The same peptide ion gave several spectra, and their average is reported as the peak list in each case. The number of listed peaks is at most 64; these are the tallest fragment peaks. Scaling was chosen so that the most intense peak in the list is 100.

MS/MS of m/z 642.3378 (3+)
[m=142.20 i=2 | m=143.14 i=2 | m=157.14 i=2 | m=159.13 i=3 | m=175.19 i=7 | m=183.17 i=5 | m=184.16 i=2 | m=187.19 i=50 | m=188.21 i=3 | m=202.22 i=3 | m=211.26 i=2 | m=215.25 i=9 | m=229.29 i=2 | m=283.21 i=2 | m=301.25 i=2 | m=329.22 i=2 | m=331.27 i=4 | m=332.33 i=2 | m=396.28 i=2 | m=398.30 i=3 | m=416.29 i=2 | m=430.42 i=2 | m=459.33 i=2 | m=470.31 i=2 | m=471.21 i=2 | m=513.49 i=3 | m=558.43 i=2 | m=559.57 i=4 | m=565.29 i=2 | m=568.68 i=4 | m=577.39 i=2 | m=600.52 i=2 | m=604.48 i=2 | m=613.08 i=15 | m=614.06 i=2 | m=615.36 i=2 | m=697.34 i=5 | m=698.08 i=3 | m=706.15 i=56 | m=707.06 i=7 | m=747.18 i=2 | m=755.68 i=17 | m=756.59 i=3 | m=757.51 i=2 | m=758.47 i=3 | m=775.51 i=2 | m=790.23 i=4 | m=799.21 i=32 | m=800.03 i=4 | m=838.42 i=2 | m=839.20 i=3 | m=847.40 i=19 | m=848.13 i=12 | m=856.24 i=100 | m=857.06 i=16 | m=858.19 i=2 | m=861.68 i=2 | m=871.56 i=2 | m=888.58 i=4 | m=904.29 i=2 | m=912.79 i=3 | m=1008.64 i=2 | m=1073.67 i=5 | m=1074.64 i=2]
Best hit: TLNSVWAQHLSEEVRR, 0.99
Modified residues: none
Molecular formula: C83H133N27O26
Share of listed intensity explained: 71%
Backbone bonds with an ion: 11 of 15
Assigned peaks:
[m=142.20 i=2 "unassigned" | m=143.14 i=2 "unassigned" | m=157.14 i=2 "unassigned" | m=159.13 i=3 "imm W" | m=175.19 i=7 "y1" | m=183.17 i=5 "unassigned" | m=184.16 i=2 "unassigned" | m=187.19 i=50 "a2" | m=188.21 i=3 "unassigned" | m=202.22 i=3 "unassigned" | m=211.26 i=2 "unassigned" | m=215.25 i=9 "b2" | m=229.29 i=2 "unassigned" | m=283.21 i=2 "unassigned" | m=301.25 i=2 "a3" | m=329.22 i=2 "unassigned" | m=331.27 i=4 "y2" | m=332.33 i=2 "unassigned" | m=396.28 i=2 "unassigned" | m=398.30 i=3 "b4-18" | m=416.29 i=2 "unassigned" | m=430.42 i=2 "unassigned" | m=459.33 i=2 "unassigned" | m=470.31 i=2 "unassigned" | m=471.21 i=2 "unassigned" | m=513.49 i=3 "y8^2" | m=558.43 i=2 "unassigned" | m=559.57 i=4 "unassigned" | m=565.29 i=2 "unassigned" | m=568.68 i=4 "unassigned" | m=577.39 i=2 "y9^2" | m=600.52 i=2 "unassigned" | m=604.48 i=2 "unassigned" | m=613.08 i=15 "y10^2" | m=614.06 i=2 "unassigned" | m=615.36 i=2 "unassigned" | m=697.34 i=5 "unassigned" | m=698.08 i=3 "unassigned" | m=706.15 i=56 "y11^2" | m=707.06 i=7 "unassigned" | m=747.18 i=2 "unassigned" | m=755.68 i=17 "y12^2" | m=756.59 i=3 "unassigned" | m=757.51 i=2 "unassigned" | m=758.47 i=3 "y6-17" | m=775.51 i=2 "unassigned" | m=790.23 i=4 "unassigned" | m=799.21 i=32 "y13^2" | m=800.03 i=4 "unassigned" | m=838.42 i=2 "unassigned" | m=839.20 i=3 "unassigned" | m=847.40 i=19 "y14-18^2 or y14-17^2" | m=848.13 i=12 "unassigned" | m=856.24 i=100 "y14^2" | m=857.06 i=16 "unassigned" | m=858.19 i=2 "unassigned" | m=861.68 i=2 "unassigned" | m=871.56 i=2 "unassigned" | m=888.58 i=4 "y7" | m=904.29 i=2 "unassigned" | m=912.79 i=3 "y15^2" | m=1008.64 i=2 "unassigned" | m=1073.67 i=5 "unassigned" | m=1074.64 i=2 "unassigned"]

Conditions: Organism(s): Zea mays. Peptide fragmentation: HCD. Expect fragment mass errors of up to 0.5 m/z.